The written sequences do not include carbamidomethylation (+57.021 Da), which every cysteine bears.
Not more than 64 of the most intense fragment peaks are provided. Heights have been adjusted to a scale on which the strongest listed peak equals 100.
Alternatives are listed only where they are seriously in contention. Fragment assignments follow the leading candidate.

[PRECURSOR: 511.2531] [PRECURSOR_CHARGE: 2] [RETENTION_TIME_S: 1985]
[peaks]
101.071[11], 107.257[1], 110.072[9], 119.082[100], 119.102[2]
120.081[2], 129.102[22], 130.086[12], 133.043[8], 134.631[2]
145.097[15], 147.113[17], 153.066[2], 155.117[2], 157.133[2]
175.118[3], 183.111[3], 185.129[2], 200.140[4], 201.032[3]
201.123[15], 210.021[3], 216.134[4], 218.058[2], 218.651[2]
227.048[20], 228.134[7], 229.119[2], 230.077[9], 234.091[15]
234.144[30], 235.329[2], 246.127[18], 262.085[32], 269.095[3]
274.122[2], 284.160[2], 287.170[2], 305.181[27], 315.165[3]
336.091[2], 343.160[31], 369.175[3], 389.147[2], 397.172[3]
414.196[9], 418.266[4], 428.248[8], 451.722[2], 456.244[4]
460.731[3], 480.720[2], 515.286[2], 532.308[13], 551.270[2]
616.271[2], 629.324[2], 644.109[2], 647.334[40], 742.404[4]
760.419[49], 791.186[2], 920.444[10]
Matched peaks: y1-18 = 129.102, y1-17 = 130.086, imm C(cam) = 133.043, y1 = 147.113, internal LA-28 = 157.133, internal LA = 185.129, internal NL-28 = 200.140, y4-17(2+) = 201.123, y2-18 = 216.134, internal NL = 228.134, internal LD = 229.119, internal DN = 230.077, a2 = 234.091, y2 = 234.144, internal CL-28 = 246.127, b2 = 262.085, internal CL = 274.122, y3-18 = 287.170, y3 = 305.181, y6-18(2+) = 315.165, internal LDN = 343.160, internal CLD = 389.147, internal DNLA = 414.196, y4 = 418.266, y8-18(2+) = 451.722, internal LDNL = 456.244, y8(2+) = 460.731, y5-17 = 515.286, y5 = 532.308, y6-18 = 629.324, y6 = 647.334, y7-18 = 742.404, y7 = 760.419, y8 = 920.444
Candidate sequences:
#1 TCLDNLASK (confidence 0.99)
Mods: only the fixed ones
Elemental formula: C41H72N12O16S
Precursor error: +0.6 ppm
Cleavages seen: 8 of 8
Stretches of unproven order: none

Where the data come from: This one is from Homo sapiens. The enzyme used for digestion was trypsin. Acquired on Q Exactive HF.